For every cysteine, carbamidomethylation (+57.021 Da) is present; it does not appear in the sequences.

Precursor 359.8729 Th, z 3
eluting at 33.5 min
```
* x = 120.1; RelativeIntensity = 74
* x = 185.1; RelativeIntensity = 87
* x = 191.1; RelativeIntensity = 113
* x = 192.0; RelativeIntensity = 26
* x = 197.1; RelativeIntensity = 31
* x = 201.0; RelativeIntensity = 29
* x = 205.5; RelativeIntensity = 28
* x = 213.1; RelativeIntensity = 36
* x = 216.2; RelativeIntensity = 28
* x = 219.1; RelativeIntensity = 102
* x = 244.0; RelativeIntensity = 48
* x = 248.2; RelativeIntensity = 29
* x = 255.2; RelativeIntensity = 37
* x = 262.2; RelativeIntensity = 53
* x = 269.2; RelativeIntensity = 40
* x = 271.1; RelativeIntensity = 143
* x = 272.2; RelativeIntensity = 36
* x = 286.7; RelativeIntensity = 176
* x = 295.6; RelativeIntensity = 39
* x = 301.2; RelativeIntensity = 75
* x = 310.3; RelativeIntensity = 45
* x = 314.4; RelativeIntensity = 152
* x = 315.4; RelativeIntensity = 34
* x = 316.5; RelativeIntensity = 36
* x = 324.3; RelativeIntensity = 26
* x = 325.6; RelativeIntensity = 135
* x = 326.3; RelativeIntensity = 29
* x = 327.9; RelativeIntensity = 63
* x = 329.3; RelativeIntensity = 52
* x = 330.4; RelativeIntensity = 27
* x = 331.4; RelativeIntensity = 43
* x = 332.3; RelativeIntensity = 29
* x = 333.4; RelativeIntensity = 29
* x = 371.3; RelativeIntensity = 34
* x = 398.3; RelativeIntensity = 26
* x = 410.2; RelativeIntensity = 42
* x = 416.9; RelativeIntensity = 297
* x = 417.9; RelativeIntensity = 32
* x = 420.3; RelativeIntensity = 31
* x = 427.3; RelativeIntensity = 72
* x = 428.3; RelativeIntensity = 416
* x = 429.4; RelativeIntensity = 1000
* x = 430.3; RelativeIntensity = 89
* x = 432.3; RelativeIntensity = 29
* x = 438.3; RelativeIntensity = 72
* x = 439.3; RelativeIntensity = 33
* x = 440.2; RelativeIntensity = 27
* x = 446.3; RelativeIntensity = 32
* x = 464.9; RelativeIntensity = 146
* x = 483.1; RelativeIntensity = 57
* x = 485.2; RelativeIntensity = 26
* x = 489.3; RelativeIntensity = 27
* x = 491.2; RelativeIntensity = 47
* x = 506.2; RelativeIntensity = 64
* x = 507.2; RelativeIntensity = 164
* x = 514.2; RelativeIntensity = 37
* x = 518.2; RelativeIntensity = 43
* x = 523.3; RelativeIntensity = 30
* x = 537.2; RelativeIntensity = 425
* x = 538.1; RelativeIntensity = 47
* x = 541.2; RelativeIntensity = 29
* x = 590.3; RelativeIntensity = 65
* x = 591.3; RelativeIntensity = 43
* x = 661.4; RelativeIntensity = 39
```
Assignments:
185.1 y1 +R[+10.0083]
371.3 y3 +SV
428.3 y4 +G
541.2 y5 +L
271.1 y5²⁺
537.2 b5
325.6 b6²⁺ +L
538.1 b5 13C
Ranked matches:
* K[+8.0142]GEDVLGSVR[+10.0083], probability 0.98
PTMs: a heavy SILAC label on K1 and a heavy SILAC label on R10
Mass error: +2.2 ppm
Cleavages seen: 4 of 9
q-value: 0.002
Species: Homo sapiens
Observed mass: 1076.597 Da
Residues whose order the peaks leave open: K1-V5, S8-V9

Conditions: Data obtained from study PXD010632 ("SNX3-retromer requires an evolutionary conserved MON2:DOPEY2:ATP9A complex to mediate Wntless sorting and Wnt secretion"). The sample is from Homo sapiens. Peptides were produced with trypsin as the protease. Spectra were acquired by CID fragmentation; the instrument was LTQ Orbitrap Velos. MS2 resolution: low (0.5 m/z tolerance).